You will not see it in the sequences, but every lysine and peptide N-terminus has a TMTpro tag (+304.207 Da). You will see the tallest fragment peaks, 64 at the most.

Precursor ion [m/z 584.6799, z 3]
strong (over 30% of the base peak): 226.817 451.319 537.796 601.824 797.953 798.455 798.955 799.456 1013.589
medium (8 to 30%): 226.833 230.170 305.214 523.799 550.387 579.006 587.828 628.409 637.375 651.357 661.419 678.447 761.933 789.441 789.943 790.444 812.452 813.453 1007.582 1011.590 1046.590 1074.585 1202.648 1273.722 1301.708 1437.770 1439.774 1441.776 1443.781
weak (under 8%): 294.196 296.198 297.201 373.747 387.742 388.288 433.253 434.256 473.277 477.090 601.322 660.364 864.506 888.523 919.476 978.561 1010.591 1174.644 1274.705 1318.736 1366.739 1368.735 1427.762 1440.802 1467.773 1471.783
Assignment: RALENGEQVK (confident)
Modifications: only the fixed ones
Formula: C63[13C]14H132N18[15N]4O23
Calculated mass: 1751.0187 Da
Mass error: -0.5 ppm
Bonds covered: 6 of 9
Neutral mass: 1751.018 Da
Labelled peaks: y1 (451.319) | b8++ (601.824) | b7++ (537.796) | y2 (550.387) | b7 (1074.585) | b9++ (651.357) | parent-NH3+++ (579.006) | y9-H2O (1273.722) | b9 (1301.708) | y3 (678.447) | y3-NH3 (661.419) | a7 (1046.590) | b3-NH3 (628.409) | b8 (1202.648) | whole tag (305.214) | y5 (864.506) | b6++ (473.277) | b4++ (387.742) | b5 (888.523) | a8 (1174.644) | y6 (978.561) | y9-NH3 (1274.705)

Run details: enzyme=trypsin. Acquisition was done on Orbitrap Fusion Lumos.